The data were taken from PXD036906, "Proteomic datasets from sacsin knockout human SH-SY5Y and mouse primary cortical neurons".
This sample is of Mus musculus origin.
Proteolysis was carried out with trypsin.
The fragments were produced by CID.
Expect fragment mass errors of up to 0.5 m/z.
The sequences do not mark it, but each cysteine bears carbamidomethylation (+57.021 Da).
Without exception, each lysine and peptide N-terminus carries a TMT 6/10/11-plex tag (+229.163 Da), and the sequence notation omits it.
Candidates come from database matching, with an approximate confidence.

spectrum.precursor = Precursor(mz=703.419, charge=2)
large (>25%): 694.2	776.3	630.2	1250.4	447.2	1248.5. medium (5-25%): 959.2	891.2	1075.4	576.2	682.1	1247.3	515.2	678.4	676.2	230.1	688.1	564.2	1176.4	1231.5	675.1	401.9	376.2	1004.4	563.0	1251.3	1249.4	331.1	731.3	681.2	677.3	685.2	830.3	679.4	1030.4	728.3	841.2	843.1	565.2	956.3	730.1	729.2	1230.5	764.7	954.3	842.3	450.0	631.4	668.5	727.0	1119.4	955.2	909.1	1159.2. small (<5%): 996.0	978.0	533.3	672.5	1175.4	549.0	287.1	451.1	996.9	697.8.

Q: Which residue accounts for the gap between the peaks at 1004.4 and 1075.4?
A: The spacing of 71.0 matches alanine (A), whose residue mass is 71.0.

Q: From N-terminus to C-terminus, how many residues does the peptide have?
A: Residue count: 9.

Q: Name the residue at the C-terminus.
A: K, lysine.

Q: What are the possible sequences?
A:
* TALDTVEAK [near certain]

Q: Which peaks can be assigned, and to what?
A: y1 = 376.2 | y2 = 447.2 | y3 = 576.2 | y4 = 675.1 | y5 = 776.3 | y6 = 891.2 | y7 = 1004.4 | y8 = 1075.4 | b1 = 331.1 | b2 = 401.9 | b3 = 515.2 | b4 = 630.2 | b5 = 731.3 | b6 = 830.3 | b7 = 959.2 | b8 = 1030.4 | precursor-H2O²⁺ = 694.2

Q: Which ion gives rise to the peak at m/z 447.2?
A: The m/z 447.2 peak is y2, meaning the last 2 residues (AK), charge 1+.

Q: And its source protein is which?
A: Cadherin EGF LAG seven-pass G-type receptor 3 (Celsr3, Q91ZI0), residues 2187 to 2195.

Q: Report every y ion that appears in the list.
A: y1, y2, y3, y4, y5, y6, y7 and y8.